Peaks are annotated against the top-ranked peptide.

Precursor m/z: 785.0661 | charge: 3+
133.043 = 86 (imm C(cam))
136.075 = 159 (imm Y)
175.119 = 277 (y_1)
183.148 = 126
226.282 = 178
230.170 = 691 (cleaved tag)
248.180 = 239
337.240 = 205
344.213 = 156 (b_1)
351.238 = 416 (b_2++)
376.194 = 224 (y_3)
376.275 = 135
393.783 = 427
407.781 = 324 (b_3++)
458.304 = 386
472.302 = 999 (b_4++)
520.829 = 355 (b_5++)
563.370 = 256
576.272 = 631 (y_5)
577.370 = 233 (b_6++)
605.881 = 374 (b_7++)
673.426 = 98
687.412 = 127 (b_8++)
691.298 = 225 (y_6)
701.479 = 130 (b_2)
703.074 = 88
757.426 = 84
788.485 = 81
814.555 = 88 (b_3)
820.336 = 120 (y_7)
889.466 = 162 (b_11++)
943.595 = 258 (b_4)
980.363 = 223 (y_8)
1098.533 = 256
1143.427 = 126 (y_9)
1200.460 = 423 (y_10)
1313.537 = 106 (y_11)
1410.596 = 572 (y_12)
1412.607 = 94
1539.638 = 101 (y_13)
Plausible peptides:
#1 (tmt)-NK(tmt)IEPLGYC(cam)EDAESNR [0.99]
Modified residues: a TMT 6/10/11-plex tag on the N-terminus, a TMT 6/10/11-plex tag on K2 and carbamidomethylation on C9; Protein's organism: Homo sapiens; Neutral mass: 2352.176 Da

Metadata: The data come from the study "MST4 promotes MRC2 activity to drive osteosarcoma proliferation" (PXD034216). Species of origin: Homo sapiens. Conditions of this sample: strain: SaOS-2; material: osteosarcoma cells; tmt mix: MST4 overexpression and empty vector control, three replicates each. enzyme=trypsin. For these measurements the instrument was Orbitrap Fusion and fragmentation was done by HCD.